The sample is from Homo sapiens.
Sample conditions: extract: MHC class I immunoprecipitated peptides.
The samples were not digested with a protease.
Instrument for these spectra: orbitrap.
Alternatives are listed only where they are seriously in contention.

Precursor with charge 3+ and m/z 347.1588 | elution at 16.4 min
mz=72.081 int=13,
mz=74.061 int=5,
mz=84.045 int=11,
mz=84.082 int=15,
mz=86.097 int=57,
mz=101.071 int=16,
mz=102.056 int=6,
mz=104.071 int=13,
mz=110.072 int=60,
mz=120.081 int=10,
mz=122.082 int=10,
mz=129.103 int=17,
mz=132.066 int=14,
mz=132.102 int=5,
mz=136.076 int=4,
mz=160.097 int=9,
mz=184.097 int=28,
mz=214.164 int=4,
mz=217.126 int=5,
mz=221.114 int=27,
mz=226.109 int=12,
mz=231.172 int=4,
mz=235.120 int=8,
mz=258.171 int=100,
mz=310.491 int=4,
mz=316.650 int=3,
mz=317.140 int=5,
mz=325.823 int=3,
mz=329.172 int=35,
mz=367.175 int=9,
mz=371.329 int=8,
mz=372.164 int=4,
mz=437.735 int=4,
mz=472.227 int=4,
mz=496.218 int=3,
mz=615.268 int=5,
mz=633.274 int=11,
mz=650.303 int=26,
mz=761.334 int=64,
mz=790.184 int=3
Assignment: HPSSSHQM(ox)L
Confidence in the match: probable
Close rivals: none found
Modifications: oxidation on M8
Monoisotopic mass: 1038.4553 Da
Mass error: -0.7 ppm
Share of listed intensity explained: 39%
Bonds covered: 5 of 8
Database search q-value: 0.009
Organism: Homo sapiens
Precursor neutral mass: 1038.455 Da
Order not shown by the fragments: H1-P2
Fragment assignments: imm(Q-NH3) = 84.045, imm(L/I) = 86.097, imm(Q) = 101.071, imm(H) = 110.072, y(1) = 132.102, b(2) = 235.120, b(6)^2 = 317.140, b(7)-H2O^2 = 372.164, b(5) = 496.218, b(6)-H2O = 615.268, b(6) = 633.274, b(7) = 761.334